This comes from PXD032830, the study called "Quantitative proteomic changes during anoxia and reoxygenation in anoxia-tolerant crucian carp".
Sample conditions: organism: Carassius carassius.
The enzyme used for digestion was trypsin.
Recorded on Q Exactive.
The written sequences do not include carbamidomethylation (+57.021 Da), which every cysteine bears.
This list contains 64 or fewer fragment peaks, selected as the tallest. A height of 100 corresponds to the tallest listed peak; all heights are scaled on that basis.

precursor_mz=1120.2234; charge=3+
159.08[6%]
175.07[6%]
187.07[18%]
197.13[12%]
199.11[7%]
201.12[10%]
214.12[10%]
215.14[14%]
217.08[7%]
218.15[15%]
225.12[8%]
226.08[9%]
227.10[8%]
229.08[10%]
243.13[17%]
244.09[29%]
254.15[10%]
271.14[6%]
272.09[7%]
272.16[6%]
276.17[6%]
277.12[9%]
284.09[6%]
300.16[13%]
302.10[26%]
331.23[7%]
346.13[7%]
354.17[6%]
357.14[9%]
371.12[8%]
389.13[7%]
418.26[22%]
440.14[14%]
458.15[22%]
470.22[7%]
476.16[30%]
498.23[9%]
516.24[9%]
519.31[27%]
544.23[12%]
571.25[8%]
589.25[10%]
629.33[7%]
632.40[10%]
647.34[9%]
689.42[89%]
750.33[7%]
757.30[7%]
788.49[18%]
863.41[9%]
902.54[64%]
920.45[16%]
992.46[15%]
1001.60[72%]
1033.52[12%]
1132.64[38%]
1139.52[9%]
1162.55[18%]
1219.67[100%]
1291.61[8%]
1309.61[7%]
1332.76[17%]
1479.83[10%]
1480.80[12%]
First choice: SSDGEIEGLTDEFKELEFLSMVNVGLTSLAK (prob. 99%)
Modified residues: none | Elemental formula: C147H236N34O53S | Precursor mass error: -1.6 ppm | Matched intensity: 74% | Bond coverage: 16 of 30 | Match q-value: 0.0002
Annotated peaks:
* 218.15 = y2
* 331.23 = y3
* 418.26 = y4
* 519.31 = y5
* 632.40 = y6
* 689.42 = y7
* 788.49 = y8
* 902.54 = y9
* 1001.60 = y10
* 1132.64 = y11
* 1219.67 = y12
* 1332.76 = y13
* 1479.83 = y14
* 175.07 = b2
* 476.16 = b5
* 589.25 = b6
* 201.12 = y2-NH3
* 272.09 = b3-H2O
* 458.15 = b5-H2O
* 757.30 = b8-H2O
* 159.08 = internal-GE-CO
* 187.07 = internal-GE
* 197.13 = internal-LT-H2O
* 214.12 = internal-VN
* 215.14 = internal-LT
* 217.08 = internal-TD
* 225.12 = internal-EI-H2O
* 243.13 = internal-EI
* 254.15 = internal-GLT-H2O
* 271.14 = internal-NVG
* 272.16 = internal-GLT
* 276.17 = internal-FK
* 277.12 = internal-EF
* 284.09 = internal-DGE-H2O
* 300.16 = internal-GEI
* 302.10 = internal-DGE
* 346.13 = internal-TDE
* 389.13 = internal-SDGE